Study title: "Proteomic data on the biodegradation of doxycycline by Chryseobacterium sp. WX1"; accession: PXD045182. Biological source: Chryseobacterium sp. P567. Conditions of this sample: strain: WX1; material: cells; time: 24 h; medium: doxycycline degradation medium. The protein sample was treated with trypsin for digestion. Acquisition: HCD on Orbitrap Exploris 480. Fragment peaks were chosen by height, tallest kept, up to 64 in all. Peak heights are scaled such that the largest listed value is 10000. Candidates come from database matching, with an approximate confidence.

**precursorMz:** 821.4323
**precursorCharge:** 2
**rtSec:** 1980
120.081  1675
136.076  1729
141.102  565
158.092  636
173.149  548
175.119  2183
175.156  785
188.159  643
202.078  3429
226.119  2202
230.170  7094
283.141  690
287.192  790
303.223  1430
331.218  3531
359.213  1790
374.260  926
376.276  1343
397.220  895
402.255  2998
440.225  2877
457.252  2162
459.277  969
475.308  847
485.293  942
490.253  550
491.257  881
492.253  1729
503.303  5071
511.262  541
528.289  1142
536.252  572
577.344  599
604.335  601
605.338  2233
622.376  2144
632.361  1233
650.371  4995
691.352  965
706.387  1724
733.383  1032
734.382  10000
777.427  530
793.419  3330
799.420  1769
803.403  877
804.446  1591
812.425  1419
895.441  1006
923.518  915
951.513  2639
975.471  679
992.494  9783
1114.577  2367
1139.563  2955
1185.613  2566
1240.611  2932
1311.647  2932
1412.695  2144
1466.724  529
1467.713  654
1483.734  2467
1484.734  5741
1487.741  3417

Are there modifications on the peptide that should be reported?
Yes. What should be reported: a TMT 6/10/11-plex tag on the N-terminus.

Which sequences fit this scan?
1. (tmt)-TATFPGFYAPQGR (0.99)

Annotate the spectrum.
175.12: y1, 457.25: y4, 528.29: y5, 691.35: y6, 895.44: y8, 992.49: y9, 1139.56: y10, 1240.61: y11, 1311.65: y12, 331.22: b1, 402.26: b2, 503.30: b3, 650.37: b4, 804.45: b6, 951.51: b7, 1114.58: b8, 1185.61: b9, 158.09: y1-17, 440.23: y4-17, 511.26: y5-17, 975.47: y9-17, 485.29: b3-18, 632.36: b4-18, 303.22: a1, 374.26: a2, 475.31: a3, 622.38: a4, 923.52: a7, 812.43: precursor-18^2, 226.12: internal PQ, 283.14: internal PQG, 536.25: internal PGFYA, 120.08: F immonium, 136.08: Y immonium, 230.17: intact tag

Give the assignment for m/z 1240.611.
m/z 1240.611 is labelled y11, which refers to the last 11 residues (TFPGFYAPQGR), charge 1+.

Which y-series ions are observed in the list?
y1, y4, y5, y6, y8, y9, y10, y11 and y12.

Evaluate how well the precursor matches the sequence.
The m/z should be 821.4330 in theory, so the error is -0.8 ppm.

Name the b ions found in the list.
b1, b2, b3, b4, b6, b7, b8 and b9.